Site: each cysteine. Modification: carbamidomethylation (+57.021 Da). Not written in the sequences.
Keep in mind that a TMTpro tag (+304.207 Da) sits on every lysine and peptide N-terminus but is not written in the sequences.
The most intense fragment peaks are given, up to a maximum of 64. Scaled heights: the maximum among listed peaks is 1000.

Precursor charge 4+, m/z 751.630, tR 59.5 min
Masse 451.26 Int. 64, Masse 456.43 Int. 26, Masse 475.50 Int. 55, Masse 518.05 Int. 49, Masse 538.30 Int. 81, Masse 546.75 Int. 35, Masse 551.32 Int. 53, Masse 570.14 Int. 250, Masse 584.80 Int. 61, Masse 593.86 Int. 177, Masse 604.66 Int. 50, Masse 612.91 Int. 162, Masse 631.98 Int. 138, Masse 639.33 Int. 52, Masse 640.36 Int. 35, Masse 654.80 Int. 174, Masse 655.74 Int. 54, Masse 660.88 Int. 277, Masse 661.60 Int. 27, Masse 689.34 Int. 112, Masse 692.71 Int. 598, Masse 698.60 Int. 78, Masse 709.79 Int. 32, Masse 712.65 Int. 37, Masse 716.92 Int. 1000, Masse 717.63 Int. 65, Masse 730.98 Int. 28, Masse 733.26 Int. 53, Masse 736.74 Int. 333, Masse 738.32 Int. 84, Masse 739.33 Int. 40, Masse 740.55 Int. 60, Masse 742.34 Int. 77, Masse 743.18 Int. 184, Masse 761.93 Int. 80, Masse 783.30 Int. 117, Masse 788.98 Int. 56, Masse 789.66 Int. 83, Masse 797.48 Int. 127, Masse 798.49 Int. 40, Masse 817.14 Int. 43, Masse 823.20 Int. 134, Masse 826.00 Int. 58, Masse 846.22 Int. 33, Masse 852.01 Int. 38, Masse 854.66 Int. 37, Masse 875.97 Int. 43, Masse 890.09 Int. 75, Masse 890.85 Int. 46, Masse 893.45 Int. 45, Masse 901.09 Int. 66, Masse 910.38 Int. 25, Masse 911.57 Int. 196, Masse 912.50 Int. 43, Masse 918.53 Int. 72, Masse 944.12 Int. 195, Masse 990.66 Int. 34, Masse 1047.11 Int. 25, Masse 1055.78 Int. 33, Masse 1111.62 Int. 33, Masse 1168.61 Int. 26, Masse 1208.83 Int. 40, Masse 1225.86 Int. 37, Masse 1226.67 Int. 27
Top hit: QVHGNGHFELVQGAGGSLNGTTSFER, 0.99
Monoisotopic mass: 3002.4919 Da
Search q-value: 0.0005
Observed mass: 3002.491 Da
Order taken from the database: Q1-G13, F24-E25
Peak annotations:
* 451.26 = y3
* 538.30 = y4
* 570.14 = b13+++
* 593.86 = b14+++
* 612.91 = b15+++
* 631.98 = b16+++
* 639.33 = y5
* 660.88 = b17+++
* 692.71 = b18-H2O+++
* 736.74 = b19+++
* 740.55 = y6
* 797.48 = y7
* 798.49 = y7 isotope
* 823.20 = b22+++
* 854.66 = b13++
* 890.09 = b14++
* 893.45 = y8-H2O
* 911.57 = y8
* 912.50 = y8 isotope
* 918.53 = b15++
* 944.12 = b25+++
* 990.66 = b17++
* 1047.11 = b18++
* 1111.62 = y10
* 1168.61 = y11

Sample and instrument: The sample was obtained from Streptomyces venezuelae. Sample details: strain: NRRL B-65442; material: mycelium from agar colonies; time: 5 days; mixed channels: wild type and mtrA deletion, each on MYM agar and R2YE agar; genome: NZ_CP018074.1. Digestion of the proteins employed trypsin. MS2 spectra: CID, acquired on Orbitrap Eclipse. Fragment tolerance: 0.5 m/z.